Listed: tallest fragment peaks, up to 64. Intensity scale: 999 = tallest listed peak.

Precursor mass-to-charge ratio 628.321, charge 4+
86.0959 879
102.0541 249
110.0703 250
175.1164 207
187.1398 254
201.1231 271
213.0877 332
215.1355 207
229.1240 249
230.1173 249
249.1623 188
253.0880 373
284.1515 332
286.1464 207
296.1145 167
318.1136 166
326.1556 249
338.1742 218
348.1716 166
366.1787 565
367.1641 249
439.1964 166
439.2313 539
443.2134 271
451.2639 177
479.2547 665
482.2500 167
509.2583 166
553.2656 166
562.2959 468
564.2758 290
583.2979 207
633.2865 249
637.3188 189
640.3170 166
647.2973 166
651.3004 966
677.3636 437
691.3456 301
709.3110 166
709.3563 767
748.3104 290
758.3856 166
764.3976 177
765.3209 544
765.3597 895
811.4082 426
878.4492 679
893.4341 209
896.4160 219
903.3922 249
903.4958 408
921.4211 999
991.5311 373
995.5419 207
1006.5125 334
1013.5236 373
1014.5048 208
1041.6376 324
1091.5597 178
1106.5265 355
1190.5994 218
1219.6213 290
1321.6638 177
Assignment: HDLLTEPDLGVTIDLINPDTYR
Confidence in the match: confident, 99%
Elemental formula: C111H176N28O38 | Theoretical neutral mass: 2509.2700 Da | Share of listed intensity explained: 60% | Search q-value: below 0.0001 | Protein match: RNA polymerase II-associated factor 1 homolog (PAF1, Q8N7H5) | Position in protein: 72-93 | Organism: Homo sapiens | Measured neutral mass: 2509.255 Da | Order not fixed by the main ion series: H1-D2, T5-E6, P7-D8, L9-V11, P18-D19
What each peak is: imm L/I (86.10) | imm E (102.05) | imm H (110.07) | y1 (175.12) | int VT (201.12) | int PD (213.09) | int LT (215.14) | b2 (253.09) | y5^2+ (326.16) | y2 (338.17) | b3-H2O (348.17) | b3 (366.18) | y3 (439.23) | a4 (451.26) | b4 (479.25) | b5-H2O (562.30) | y5-H2O (633.29) | b12-H2O^2+ (637.32) | y5 (651.30) | b6-H2O (691.35) | b6 (709.36) | y6-NH3 (748.31) | y6 (765.36) | y7 (878.45) | a8 (893.43) | b8 (921.42) | y8 (991.53) | y9 (1106.53) | b11 (1190.60) | y10 (1219.62)

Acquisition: The sample is from Homo sapiens. The sample: material: induced pluripotent stem cells; strain: 32R1-P32. Protein cleavage by trypsin. MS instrument: TripleTOF 5600.